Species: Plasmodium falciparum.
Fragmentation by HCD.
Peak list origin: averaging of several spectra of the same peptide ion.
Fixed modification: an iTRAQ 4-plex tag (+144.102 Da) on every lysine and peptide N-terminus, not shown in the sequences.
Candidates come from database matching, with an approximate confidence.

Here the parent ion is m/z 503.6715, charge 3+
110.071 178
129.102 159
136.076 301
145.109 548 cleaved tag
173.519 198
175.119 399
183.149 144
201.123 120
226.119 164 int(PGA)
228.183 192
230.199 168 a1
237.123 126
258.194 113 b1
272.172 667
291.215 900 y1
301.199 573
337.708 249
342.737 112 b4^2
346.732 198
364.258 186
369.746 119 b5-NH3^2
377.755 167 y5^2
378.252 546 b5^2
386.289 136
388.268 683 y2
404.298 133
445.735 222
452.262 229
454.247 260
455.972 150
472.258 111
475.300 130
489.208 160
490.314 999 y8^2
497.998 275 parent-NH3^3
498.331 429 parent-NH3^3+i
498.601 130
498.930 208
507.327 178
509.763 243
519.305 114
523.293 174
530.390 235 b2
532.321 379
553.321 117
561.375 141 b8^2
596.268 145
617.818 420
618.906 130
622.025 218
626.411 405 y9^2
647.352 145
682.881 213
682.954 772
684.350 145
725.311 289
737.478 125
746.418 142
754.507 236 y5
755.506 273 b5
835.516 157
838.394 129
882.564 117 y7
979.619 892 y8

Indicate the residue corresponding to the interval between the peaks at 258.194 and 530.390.
Peak-to-peak difference 272.196; matches lysine (K) with an iTRAQ 4-plex tag, residue mass 272.197.

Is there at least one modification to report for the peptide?
Nope.

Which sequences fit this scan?
LKPGAPLRPK
Confidence in the match: 99%

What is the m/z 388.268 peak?
Peak at m/z 388.268, assigned y2: the last 2 residues (PK), charge 1+.

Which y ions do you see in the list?
y1, y2, y5, y7, y8 and y9.